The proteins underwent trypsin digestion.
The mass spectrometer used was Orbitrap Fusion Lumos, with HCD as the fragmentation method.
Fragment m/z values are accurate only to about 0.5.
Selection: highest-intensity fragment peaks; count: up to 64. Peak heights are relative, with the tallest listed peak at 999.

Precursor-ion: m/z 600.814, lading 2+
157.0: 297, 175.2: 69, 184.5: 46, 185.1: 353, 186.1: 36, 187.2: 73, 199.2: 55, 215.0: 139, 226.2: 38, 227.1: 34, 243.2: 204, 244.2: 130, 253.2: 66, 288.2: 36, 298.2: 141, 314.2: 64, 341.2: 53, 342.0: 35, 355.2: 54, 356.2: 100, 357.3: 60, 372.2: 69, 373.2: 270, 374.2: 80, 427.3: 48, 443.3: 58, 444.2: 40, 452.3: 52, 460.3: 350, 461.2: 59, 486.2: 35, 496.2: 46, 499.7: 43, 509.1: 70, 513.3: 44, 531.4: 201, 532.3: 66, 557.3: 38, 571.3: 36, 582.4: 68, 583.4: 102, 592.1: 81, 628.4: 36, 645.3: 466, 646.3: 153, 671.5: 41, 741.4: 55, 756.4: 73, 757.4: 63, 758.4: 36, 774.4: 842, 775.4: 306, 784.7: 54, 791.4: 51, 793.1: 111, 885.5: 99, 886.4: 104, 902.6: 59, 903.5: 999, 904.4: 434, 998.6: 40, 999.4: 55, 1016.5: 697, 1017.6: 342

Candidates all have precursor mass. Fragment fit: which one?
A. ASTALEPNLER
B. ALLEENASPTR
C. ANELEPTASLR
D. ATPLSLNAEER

It's B: ALLEENASPTR.

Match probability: 99%
Explained peaks:
* 903.5 = y8
* 774.4 = y7
* 1016.5 = y9
* 645.3 = y6
* 904.4 = y8 iso1
* 185.1 = b2
* 460.3 = y4
* 1017.6 = y9 iso1
* 775.4 = y7 iso1
* 157.0 = y1-18 or a2
* 373.2 = y3
* 531.4 = y5
* 646.3 = y6 iso1
* 298.2 = b3
* 886.4 = y8-17
* 356.2 = y3-17
* 885.5 = y8-18
* 592.1 = precursor-18^2
* 374.2 = y3 iso1
* 756.4 = y7-18
* 175.2 = y1
* 532.3 = y5 iso1
* 461.2 = y4 iso1
* 741.4 = b7
* 999.4 = y9-17
* 355.2 = y3-18
* 452.3 = y8^2
* 427.3 = b4
* 513.3 = y5-18
* 628.4 = y6-17